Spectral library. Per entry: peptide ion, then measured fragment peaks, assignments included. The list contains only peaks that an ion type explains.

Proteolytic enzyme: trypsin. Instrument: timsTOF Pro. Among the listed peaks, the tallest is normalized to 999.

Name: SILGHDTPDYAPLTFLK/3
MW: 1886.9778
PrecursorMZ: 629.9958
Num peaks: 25
294.179 91 int. PLT-H2O
310.112 91 int. GHD
312.189 80 int. PLT
376.146 94 int. PDY
407.262 154 y3
411.157 178 int. GHDT
423.194 254 int. LGHD
459.257 314 int. PLTF
508.285 115 b5
508.308 492 y4
572.344 83 int. PLTFL
621.397 220 y5
623.312 282 b6
700.428 269 y6-H2O
706.355 94 b7-H2O
718.453 103 y6
724.360 753 b7
750.373 79 y13-H2O(2+)
771.470 99 y7-H2O
789.482 350 y7
918.421 80 b9-H2O
936.436 999 b9
952.546 152 y8
1071.509 216 a10
1099.495 198 b10
Certainty: 99%

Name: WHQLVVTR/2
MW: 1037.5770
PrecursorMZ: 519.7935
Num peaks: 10
324.142 96 b2
341.218 29 int. QLV
375.234 50 y3
452.201 26 b3
474.301 61 y4
587.384 342 y5
697.430 162 y6-H2O
698.415 54 y6-NH3
715.442 999 y6
852.500 329 y7
Certainty: 99%

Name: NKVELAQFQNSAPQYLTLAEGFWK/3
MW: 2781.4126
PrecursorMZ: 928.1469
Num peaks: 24
471.255 49 b4
537.275 74 y4
584.341 193 b5
630.328 88 b11(2+)
655.369 68 b6
656.835 78 b12-H2O(2+)
665.839 127 b12(2+)
666.329 205 y5
737.356 173 y6
783.432 148 b7
850.440 85 y7
907.449 60 b16-H2O(2+)
951.491 197 y8
1064.573 188 y9
1241.617 77 b11-H2O
1259.618 179 b11
1330.670 170 b12
1434.731 132 y12-H2O
1452.749 999 y12
1523.790 121 y13
1555.777 163 b14
1718.835 113 b15
1831.916 121 b16
2782.397 569 precursor
Certainty: 99%

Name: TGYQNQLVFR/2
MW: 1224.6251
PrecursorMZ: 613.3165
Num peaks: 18
292.125 33 int. YQ
322.184 179 y2
349.147 18 int. GYQ
356.193 32 int. NQL
371.164 31 int. QNQ
421.254 232 y3
450.196 30 b4
534.336 328 y4
604.805 19 precursor-NH3(2+)
662.394 352 y5
759.411 126 y6-NH3
776.437 999 y6
805.378 20 b7
887.471 360 y7-NH3
904.495 629 y7
1067.557 114 y8
1124.579 32 y9
1125.587 34 y9 M+1
Certainty: 99%